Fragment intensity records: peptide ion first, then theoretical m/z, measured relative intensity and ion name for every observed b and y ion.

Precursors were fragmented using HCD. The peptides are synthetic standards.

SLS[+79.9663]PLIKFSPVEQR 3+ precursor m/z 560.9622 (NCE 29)
175.119	80	y1
201.123	529	b2
303.178	140	y2
314.674	480	y5++
358.190	120	y6++
368.122	170	b3
432.220	280	y3
495.772	240	y8++
531.289	160	y4
552.314	260	y9++
608.856	180	y10++
628.341	789	y5
657.382	999	y11++
715.373	420	y6
740.882	350	y12++
862.442	470	y7
990.537	200	y8
1103.621	90	y9

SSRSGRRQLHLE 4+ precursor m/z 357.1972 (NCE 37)
148.060	929	y1
175.071	113	b2
261.145	141	y2
263.148	127	b7+++
305.834	197	b8+++
316.167	70	b6++
331.172	84	b3
343.528	141	b9+++
365.872	253	y9+++
389.215	338	b10+++
394.218	324	b7++
398.203	56	y3
458.247	225	b8++
504.789	56	y8++
514.789	999	b9++
548.305	84	y9++
583.318	169	b10++

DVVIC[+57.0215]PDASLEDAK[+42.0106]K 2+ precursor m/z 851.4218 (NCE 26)
147.113	30	y1
215.103	290	b2
314.171	589	b3
317.218	30	y2
388.255	30	y3
427.255	170	b4
503.282	30	y4
558.283	90	y10++
587.286	80	b5
632.325	10	y5
638.298	260	y11++
694.840	40	y12++
744.374	40	y13++
745.409	20	y6
832.441	60	y7
903.478	70	y8
1018.505	60	y9
1115.558	999	y10
1275.589	559	y11
1388.673	190	y12
1487.741	10	y13